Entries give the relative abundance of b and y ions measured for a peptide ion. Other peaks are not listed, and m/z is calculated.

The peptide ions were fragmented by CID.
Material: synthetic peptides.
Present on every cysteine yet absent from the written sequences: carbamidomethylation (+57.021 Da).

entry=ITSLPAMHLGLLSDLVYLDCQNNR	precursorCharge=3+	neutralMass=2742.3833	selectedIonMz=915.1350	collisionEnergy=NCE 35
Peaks
266.135/2% y4^2
289.162/3% y2
302.171/1% b3
403.205/8% y3
415.255/3% b4
460.206/3% y7^2
511.279/2% b10^2
512.308/2% b5
531.263/13% y4
541.738/12% y8^2
567.821/1% b11^2
583.345/2% b6
591.272/4% y9^2
624.363/4% b12^2
647.814/3% y10^2
691.294/48% y5
705.328/3% y11^2
714.385/1% b7
725.392/14% b14^2
748.844/5% y12^2
781.934/27% b15^2
805.386/6% y13^2
806.321/100% y6
831.468/48% b16^2
851.444/11% b8
861.928/5% y14^2
890.438/13% y15^2
919.405/2% y7
946.980/2% y16^2
964.528/3% b9
969.542/40% b18^2
1015.510/6% y17^2
1021.550/3% b10
1027.056/45% b19^2
1081.030/4% y18^2
1082.468/92% y8
1107.071/14% b20^2
1116.549/4% y19^2
1134.634/6% b11
1165.075/42% y20^2
1171.100/10% b21^2
1181.537/12% y9
1228.122/45% b22^2
1247.718/10% b12
1265.133/11% y22^2
1285.143/6% b23^2
1294.621/2% y10
1315.657/1% y23^2
1334.750/2% b13
1409.648/2% y11
1449.777/2% b14
1496.680/2% y12
1562.861/3% b15
1609.764/1% y13
1661.929/8% b16
1722.848/1% y14
1824.993/1% b17
END

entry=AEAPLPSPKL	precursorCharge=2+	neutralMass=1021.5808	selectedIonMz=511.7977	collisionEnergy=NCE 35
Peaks
201.087/4% b2
260.197/6% y2
271.171/1% y5^2
272.124/3% b3
357.250/100% y3
369.177/1% b4
376.239/5% y7^2
411.758/8% y8^2
444.282/1% y4
476.279/2% y9^2
482.261/4% b5
541.334/5% y5
579.314/1% b6
654.419/1% y6
666.346/24% b7
751.471/8% y7
763.398/3% b8
822.508/5% y8
891.493/5% b9
951.551/1% y9
END

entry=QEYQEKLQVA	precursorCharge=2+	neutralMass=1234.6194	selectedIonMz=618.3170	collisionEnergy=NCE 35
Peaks
189.123/10% y2
258.108/13% b2
317.182/5% y3
344.205/1% y6^2
408.235/2% y7^2
421.172/16% b3
430.266/4% y4
460.230/6% b7^2
489.766/6% y8^2
524.259/38% b8^2
549.230/10% b4
554.288/1% y9^2
558.361/22% y5
573.793/100% b9^2
678.273/26% b5
687.404/20% y6
806.368/5% b6
815.462/11% y7
919.452/9% b7
978.525/24% y8
1047.510/22% b8
1107.568/1% y9
1146.579/1% b9
END

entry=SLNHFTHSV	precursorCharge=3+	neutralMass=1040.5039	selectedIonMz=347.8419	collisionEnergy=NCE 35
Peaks
118.086/1% y1
201.123/10% b2
205.118/2% y2
222.116/1% y4^2
226.616/1% b4^2
295.650/2% y5^2
300.150/1% b5^2
315.166/1% b3
342.177/5% y3
364.180/1% y6^2
419.204/2% b7^2
421.201/100% y7^2
443.225/1% y4
452.225/1% b4
462.720/2% b8^2
477.743/9% y8^2
590.293/2% y5
599.294/1% b5
700.341/1% b6
727.352/1% y6
841.395/1% y7
END

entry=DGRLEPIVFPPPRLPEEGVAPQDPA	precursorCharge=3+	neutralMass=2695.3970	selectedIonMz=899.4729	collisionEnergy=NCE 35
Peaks
286.145/1% b5^2
302.135/6% y3
329.157/1% b3
334.672/1% b6^2
391.214/1% b7^2
430.193/1% y4
440.748/2% b8^2
442.241/1% b4
514.282/8% b9^2
527.246/86% y5
562.809/5% b10^2
571.283/4% b5
598.283/40% y6
611.335/1% b11^2
659.861/1% b12^2
668.336/1% b6
697.352/4% y7
737.912/5% b13^2
738.378/9% y14^2
754.373/5% y8
781.420/4% b7
835.431/100% y16^2
842.980/6% b15^2
880.489/16% b8
883.416/7% y9
908.965/4% y17^2
1000.534/5% b18^2
1012.458/1% y10
1027.557/47% b9
1109.511/7% y11
1124.610/4% b10
1128.089/2% y21^2
1134.113/2% b21^2
1184.631/2% y22^2
1221.663/1% b11
1222.595/3% y12
1262.682/1% y23^2
1318.715/1% b12
1378.696/1% y13
1474.817/1% b13
1475.749/1% y14
1572.802/3% y15
1587.901/1% b14
1669.854/2% y16
1684.953/1% b15
1816.923/1% y17
1915.991/1% y18
END

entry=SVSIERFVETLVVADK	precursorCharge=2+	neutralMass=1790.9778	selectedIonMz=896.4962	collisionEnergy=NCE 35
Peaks
262.140/2% y2
274.140/1% b3
333.177/9% y3
387.224/1% b4
432.245/12% y4
516.266/2% b5
524.277/2% b9^2
531.314/6% y5
560.816/3% y10^2
574.801/5% b10^2
631.343/4% b11^2
638.867/8% y11^2
644.398/6% y6
672.367/7% b6
680.877/4% b12^2
703.388/5% y12^2
730.411/3% b13^2
745.445/11% y7
759.930/8% y13^2
803.446/8% y14^2
819.436/5% b7
823.443/8% b15^2
852.980/14% y15^2
874.488/100% y8
918.504/9% b8
973.556/6% y9
1047.547/18% b9
1120.625/5% y10
1148.595/9% b10
1261.679/22% b11
1276.726/2% y11
1360.747/34% b12
1405.769/2% y12
1459.816/25% b13
1518.853/1% y13
1530.853/18% b14
1645.880/21% b15
END

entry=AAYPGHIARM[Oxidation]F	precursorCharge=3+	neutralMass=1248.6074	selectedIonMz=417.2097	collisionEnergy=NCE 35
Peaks
143.081/7% b2
166.086/1% y1
235.115/1% y3^2
299.143/1% b6^2
306.145/6% b3
313.122/1% y2
327.176/1% y5^2
355.685/1% b7^2
391.203/1% b8^2
395.705/3% y6^2
403.198/1% b4
424.216/1% y7^2
460.219/1% b5
469.223/1% y3
469.254/1% b9^2
472.742/63% y8^2
540.260/3% y4
554.274/100% y9^2
589.792/9% y10^2
597.278/1% b6
653.344/1% y5
710.362/1% b7
781.399/1% b8
790.403/1% y6
847.424/1% y7
944.477/1% y8
END

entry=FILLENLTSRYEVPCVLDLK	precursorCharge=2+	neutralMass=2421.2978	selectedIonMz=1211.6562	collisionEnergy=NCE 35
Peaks
374.244/1% b3
375.224/2% y3
487.328/1% b4
488.308/5% y4
587.376/4% y5
594.343/1% b10^2
616.370/1% b5
618.321/1% y10^2
675.874/1% b11^2
696.371/1% y11^2
730.413/1% b6
739.887/1% y12^2
740.396/1% b12^2
747.407/1% y6
789.930/1% b13^2
790.411/1% y13^2
838.456/1% b14^2
843.497/1% b7
844.460/54% y7
943.528/12% y8
944.545/6% b8
968.006/1% b16^2
968.496/1% y16^2
1024.548/1% b17^2
1025.038/3% y17^2
1031.577/1% b9
1072.571/3% y9
1082.061/4% b18^2
1138.122/1% y19^2
1187.678/7% b10
1235.634/3% y10
1350.742/5% b11
1391.735/2% y11
1478.767/4% y12
1479.784/39% b12
1578.853/96% b13
1579.815/100% y13
1675.905/1% b14
1692.899/1% y14
1806.942/2% y15
1835.936/2% b15
1935.004/4% b16
1935.984/6% y16
END

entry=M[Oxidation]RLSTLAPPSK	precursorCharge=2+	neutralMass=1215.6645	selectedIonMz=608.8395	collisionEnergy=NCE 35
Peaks
234.145/2% y2
303.157/1% b5^2
304.144/1% b2
331.198/9% y3
357.213/1% y7^2
359.699/1% b6^2
395.218/1% b7^2
417.228/1% b3
428.250/81% y4
443.744/3% b8^2
457.271/1% y9^2
492.271/2% b9^2
499.287/8% y5
504.260/1% b4
535.322/1% y10^2
535.787/1% b10^2
612.372/1% y6
713.419/1% y7
718.392/8% b6
789.429/100% b7
800.451/2% y8
886.482/4% b8
913.535/3% y9
983.534/1% b9
1069.636/1% y10
1070.566/4% b10
END

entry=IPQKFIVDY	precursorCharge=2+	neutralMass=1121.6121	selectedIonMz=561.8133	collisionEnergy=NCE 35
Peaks
182.081/4% y1
211.144/2% b2
234.152/1% b4^2
297.108/12% y2
307.687/1% b5^2
339.203/1% b3
364.229/1% b6^2
396.177/3% y3
456.745/2% y7^2
467.298/1% b4
471.276/25% b8^2
505.271/100% y8^2
509.261/1% y4
614.366/2% b5
656.329/1% y5
727.450/8% b6
784.424/3% y6
826.519/17% b7
912.483/6% y7
941.545/5% b8
1009.535/4% y8
END

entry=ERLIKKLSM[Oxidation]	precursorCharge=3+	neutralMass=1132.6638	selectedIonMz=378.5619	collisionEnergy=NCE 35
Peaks
143.579/1% b2^2
166.053/28% y1
200.121/1% b3^2
247.636/1% y4^2
253.085/16% y2
256.663/2% b4^2
286.151/8% b2
311.683/16% y5^2
320.711/3% b5^2
366.169/3% y3
368.225/7% y6^2
384.758/9% b6^2
399.235/29% b3
424.767/6% y7^2
441.300/26% b7^2
484.816/100% b8^2
494.264/77% y4
502.818/2% y8^2
512.319/38% b4
622.359/27% y5
640.414/11% b5
735.443/1% y6
768.509/2% b6
END

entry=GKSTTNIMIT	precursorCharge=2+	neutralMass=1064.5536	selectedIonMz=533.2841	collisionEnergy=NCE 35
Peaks
186.124/9% b2
233.150/19% y2
238.129/1% b5^2
273.156/1% b3
295.151/1% b6^2
364.190/14% y3
374.203/3% b4
417.213/8% b8^2
473.755/100% b9^2
475.251/6% b5
477.274/6% y4
589.294/8% b6
591.317/3% y5
692.365/3% y6
702.378/31% b7
793.412/1% y7
833.419/55% b8
880.444/4% y8
946.503/63% b9
END

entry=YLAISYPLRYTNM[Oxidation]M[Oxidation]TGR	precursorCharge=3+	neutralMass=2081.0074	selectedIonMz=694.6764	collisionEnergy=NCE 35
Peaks
232.140/1% y2
277.155/14% b2
314.133/1% y5^2
333.188/1% y3
348.192/13% b3
371.155/1% y6^2
421.678/1% y7^2
461.276/7% b4
480.223/1% y4
503.210/1% y8^2
539.308/1% b9^2
548.308/4% b5
581.261/3% y9^2
620.840/1% b10^2
627.259/1% y5
637.803/3% y10^2
671.364/3% b11^2
686.329/30% y11^2
711.371/4% b6
728.385/1% b12^2
741.302/3% y6
767.861/22% y12^2
801.903/1% b13^2
808.424/1% b7
811.377/100% y13^2
867.919/47% y14^2
875.421/1% b14^2
921.508/1% b8
925.944/1% b15^2
954.455/1% b16^2
959.979/3% y16^2
1005.413/1% y8
1077.609/1% b9
1161.514/1% y9
1240.672/1% b10
1274.598/1% y10
1341.720/1% b11
1455.763/1% b12
END